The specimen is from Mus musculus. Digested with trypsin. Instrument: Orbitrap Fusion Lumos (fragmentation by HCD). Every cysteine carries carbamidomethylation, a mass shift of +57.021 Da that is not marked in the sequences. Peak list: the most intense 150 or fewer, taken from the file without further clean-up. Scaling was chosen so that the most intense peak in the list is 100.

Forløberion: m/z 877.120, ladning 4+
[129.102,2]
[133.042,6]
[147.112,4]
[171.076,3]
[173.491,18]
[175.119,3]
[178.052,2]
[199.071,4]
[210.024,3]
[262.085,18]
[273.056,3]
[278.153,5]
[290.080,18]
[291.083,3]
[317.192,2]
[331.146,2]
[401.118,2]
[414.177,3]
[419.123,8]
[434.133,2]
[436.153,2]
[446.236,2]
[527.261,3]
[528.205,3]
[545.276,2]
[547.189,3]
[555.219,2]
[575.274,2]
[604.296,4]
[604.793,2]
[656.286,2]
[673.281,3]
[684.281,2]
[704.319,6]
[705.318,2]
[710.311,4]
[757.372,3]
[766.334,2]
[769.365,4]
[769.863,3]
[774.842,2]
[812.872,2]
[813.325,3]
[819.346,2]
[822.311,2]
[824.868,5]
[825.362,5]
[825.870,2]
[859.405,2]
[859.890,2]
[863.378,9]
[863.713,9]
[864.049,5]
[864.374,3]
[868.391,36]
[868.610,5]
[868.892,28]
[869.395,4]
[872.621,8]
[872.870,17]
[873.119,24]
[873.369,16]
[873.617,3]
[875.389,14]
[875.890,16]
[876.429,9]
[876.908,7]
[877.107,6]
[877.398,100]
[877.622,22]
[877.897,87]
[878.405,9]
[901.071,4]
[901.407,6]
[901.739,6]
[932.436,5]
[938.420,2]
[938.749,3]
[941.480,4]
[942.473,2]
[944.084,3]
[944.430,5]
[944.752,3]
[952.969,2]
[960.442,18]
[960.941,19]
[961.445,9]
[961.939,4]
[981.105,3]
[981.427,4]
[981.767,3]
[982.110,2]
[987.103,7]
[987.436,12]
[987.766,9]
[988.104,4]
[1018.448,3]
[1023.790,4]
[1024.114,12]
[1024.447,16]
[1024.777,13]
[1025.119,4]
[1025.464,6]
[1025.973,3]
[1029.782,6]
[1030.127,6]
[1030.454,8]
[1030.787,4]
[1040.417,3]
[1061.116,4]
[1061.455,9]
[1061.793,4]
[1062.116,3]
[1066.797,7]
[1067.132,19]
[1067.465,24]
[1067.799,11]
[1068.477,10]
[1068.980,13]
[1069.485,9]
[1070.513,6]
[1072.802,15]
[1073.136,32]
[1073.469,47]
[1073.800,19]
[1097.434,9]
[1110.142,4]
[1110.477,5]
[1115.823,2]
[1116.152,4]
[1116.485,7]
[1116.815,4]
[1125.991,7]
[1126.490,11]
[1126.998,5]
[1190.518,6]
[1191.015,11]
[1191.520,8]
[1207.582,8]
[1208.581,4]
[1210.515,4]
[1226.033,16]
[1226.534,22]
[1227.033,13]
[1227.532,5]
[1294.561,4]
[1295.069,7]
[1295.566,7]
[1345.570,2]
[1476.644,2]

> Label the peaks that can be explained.
y1 = 175.119 | y3 = 317.192 | y4 = 446.236 | y5 = 575.274 | y6 = 704.319 | y7 = 819.346 | y11²⁺ = 710.311 | y13²⁺ = 824.868 | y14²⁺ = 875.389 | y16²⁺ = 960.442 | y19²⁺ = 1125.991 | y20²⁺ = 1190.518 | y21²⁺ = 1226.033 | y22²⁺ = 1294.561 | y22³⁺ = 863.378 | y23³⁺ = 901.071 | y24³⁺ = 944.084 | y25³⁺ = 987.103 | y26³⁺ = 1029.782 | y27³⁺ = 1072.802 | y28³⁺ = 1115.823 | b2 = 290.080 | b3 = 419.123 | b4 = 547.189 | b8²⁺ = 528.205 | b14²⁺ = 822.311 | b3-H2O = 401.118 | b9-NH3²⁺ = 555.219 | a1 = 133.042 | a2 = 262.085 | prec-H2O⁴⁺ = 872.621 | prec-NH3⁴⁺ = 872.870 | b2 M+1 = 291.083 | y6 M+1 = 705.318 | y13²⁺ M+1 = 825.362 | y13²⁺ M+2 = 825.870 | y22³⁺ M+1 = 863.713 | y22³⁺ M+2 = 864.049 | prec-NH3⁴⁺ M+1 = 873.119 | prec-NH3⁴⁺ M+2 = 873.369 | prec-NH3⁴⁺ M+3 = 873.617 | y14²⁺ M+1 = 875.890 | y23³⁺ M+1 = 901.407 | y23³⁺ M+2 = 901.739 | y16²⁺ M+1 = 960.941 | y16²⁺ M+2 = 961.445 | y16²⁺ M+3 = 961.939 | y25³⁺ M+1 = 987.436 | y25³⁺ M+2 = 987.766 | y25³⁺ M+3 = 988.104 | y27³⁺ M+1 = 1073.136 | y27³⁺ M+2 = 1073.469 | y27³⁺ M+3 = 1073.800 | y28³⁺ M+1 = 1116.152 | y28³⁺ M+2 = 1116.485 | y28³⁺ M+3 = 1116.815 | y19²⁺ M+1 = 1126.490 | y19²⁺ M+2 = 1126.998 | y20²⁺ M+1 = 1191.015 | y20²⁺ M+2 = 1191.520 | y21²⁺ M+1 = 1226.534 | y21²⁺ M+2 = 1227.033 | y21²⁺ M+3 = 1227.532 | y22²⁺ M+1 = 1295.069 | y22²⁺ M+2 = 1295.566

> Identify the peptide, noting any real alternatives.
  CEEQEELHAEDSEGLTTQWREEDEEEAAR - almost certain
Likely also present: GCITIIGGGDTATCCAK [z=2] - y1 = 147.112 | b3 = 331.146 | b5 = 545.276 | y10 = 1040.417 | y11 = 1097.434 | y12 = 1210.515